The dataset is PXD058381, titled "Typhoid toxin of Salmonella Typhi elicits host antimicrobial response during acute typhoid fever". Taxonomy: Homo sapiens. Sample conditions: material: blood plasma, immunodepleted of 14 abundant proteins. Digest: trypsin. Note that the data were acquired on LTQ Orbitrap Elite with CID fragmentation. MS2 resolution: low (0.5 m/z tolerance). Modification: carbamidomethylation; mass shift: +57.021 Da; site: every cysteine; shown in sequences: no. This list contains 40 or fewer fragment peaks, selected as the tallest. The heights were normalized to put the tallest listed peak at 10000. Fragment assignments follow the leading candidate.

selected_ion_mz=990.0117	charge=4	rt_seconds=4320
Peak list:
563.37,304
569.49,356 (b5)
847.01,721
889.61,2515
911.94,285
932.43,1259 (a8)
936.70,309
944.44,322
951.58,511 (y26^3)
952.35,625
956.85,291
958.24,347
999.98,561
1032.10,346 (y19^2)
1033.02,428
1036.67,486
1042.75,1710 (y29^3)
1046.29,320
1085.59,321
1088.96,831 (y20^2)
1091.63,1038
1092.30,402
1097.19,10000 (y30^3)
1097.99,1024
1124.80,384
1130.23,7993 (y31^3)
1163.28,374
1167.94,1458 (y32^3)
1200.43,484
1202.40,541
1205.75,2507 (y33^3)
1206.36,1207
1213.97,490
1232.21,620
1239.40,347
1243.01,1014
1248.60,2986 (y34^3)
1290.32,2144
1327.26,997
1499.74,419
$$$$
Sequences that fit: {"VNQNLVYESGSLNFSKLEIQSQVDSQHVGHSVLTAK via the M+1 peak": "fair", "VNQNLVYESGSLN[Deamidated]FSKLEIQSQVDSQHVGHSVLTAK": "speculative"}